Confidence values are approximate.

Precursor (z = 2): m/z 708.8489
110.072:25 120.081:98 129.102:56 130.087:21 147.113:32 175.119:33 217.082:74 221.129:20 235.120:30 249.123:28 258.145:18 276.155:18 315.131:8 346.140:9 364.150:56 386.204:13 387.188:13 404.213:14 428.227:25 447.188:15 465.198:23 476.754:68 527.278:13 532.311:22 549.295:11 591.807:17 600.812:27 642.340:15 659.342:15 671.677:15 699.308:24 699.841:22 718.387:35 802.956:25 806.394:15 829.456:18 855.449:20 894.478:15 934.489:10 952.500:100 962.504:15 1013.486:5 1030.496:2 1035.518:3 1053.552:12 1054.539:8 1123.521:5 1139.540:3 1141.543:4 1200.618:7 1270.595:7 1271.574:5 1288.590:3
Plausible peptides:
1) TDFTPHWKQEK, probability 0.99
Intensity explained: 84% | Bond coverage: 9 of 10 | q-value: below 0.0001 | From protein: Transcriptional repressor p66-beta (Gatad2b, Q8VHR5) | Order taken from the database: T1-D2
Fragment annotation:
110.07 → imm. H
120.08 → imm. F
129.10 → y1-H2O
130.09 → y1-NH3
147.11 → y1
217.08 → b2
221.13 → int. FT-CO
235.12 → int. PH
249.12 → int. FT
258.15 → y2-H2O
276.16 → y2
346.14 → b3-H2O
364.15 → b3
386.20 → y3-H2O
387.19 → y3-NH3
404.21 → y3
428.23 → y6++
447.19 → b4-H2O
465.20 → b4
476.75 → y7++
527.28 → y8++
532.31 → y4
549.30 → int. PHWK
591.81 → y9-H2O++
600.81 → y9++
699.31 → b6
699.84 → prec-H2O++
718.39 → y5
806.39 → int. PHWKQE
855.45 → y6
934.49 → y7-H2O
952.50 → y7
1013.49 → b8
1053.55 → y8
1141.54 → b9
1200.62 → y9
1270.60 → b10

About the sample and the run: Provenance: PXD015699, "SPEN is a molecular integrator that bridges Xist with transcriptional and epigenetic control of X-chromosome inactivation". This one is from Mus musculus. Sample conditions: material: nuclear extract; extract: GFP-trap immunoprecipitate. Peptides were generated by digestion with trypsin. Data were collected with HCD fragmentation on Q Exactive HF-X.